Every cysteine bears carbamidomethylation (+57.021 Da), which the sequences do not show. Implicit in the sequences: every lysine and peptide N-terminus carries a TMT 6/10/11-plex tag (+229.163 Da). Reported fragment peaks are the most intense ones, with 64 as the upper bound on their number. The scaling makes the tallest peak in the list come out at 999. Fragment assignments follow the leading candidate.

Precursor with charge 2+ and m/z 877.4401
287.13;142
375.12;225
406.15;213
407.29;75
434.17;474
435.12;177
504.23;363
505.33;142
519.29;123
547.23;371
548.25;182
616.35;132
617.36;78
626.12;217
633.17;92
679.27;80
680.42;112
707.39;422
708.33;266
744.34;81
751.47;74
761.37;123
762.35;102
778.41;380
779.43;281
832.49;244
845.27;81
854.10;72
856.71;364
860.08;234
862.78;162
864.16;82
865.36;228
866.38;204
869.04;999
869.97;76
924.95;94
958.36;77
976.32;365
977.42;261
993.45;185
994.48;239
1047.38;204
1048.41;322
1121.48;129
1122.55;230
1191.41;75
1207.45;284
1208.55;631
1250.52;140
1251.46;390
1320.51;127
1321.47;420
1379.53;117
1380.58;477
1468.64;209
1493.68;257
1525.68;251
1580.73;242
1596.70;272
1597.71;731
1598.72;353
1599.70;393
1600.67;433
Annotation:
* 375.12 = y_3 +LSR
* 504.23 = y_4 +E
* 633.17 = y_5 +E
* 761.37 = y_6 +Q
* 976.32 = y_8 +SQ
* 1047.38 = y_9 +A
* 1207.45 = y_10 +C
* 1320.51 = y_11 +L
* 287.13 = b_1 +G
* 434.17 = b_2 +F
* 547.23 = b_3 +L
* 707.39 = b_4 +C
* 778.41 = b_5 +A
* 865.36 = b_6 +S
* 993.45 = b_7 +Q
* 1121.48 = b_8 +Q
* 1250.52 = b_9 +E
* 1379.53 = b_10 +E
* 744.34 = y_6-NH3
* 958.36 = y_8-H2O
* 406.15 = a_2
* 519.29 = a_3
* 679.27 = a_4
* 435.12 = b_2 isotope
* 505.33 = y_4 isotope
* 548.25 = b_3 isotope
* 977.42 = y_8 isotope
Leading candidate: GFLCASQQEELSR
Confidence in the match: near certain, 99%
Formula: C71[13C]4H121N20[15N]O25S | Bond coverage: 10 of 12 | Protein: Chaotic nuclear migration protein 67 (CNM67, P53865) | Location: 305-317 | Observed mass: 1752.866 Da | Residues the ladder does not order: L11-R13

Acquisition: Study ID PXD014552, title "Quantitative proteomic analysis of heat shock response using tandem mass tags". Species: Saccharomyces cerevisiae. Conditions of this sample: run type: fraction series; method: TMT 2-plex, multinotch SPS-MS3, Orbitrap Fusion; fraction: super-fraction 2. MS2 resolution: low (0.5 m/z tolerance).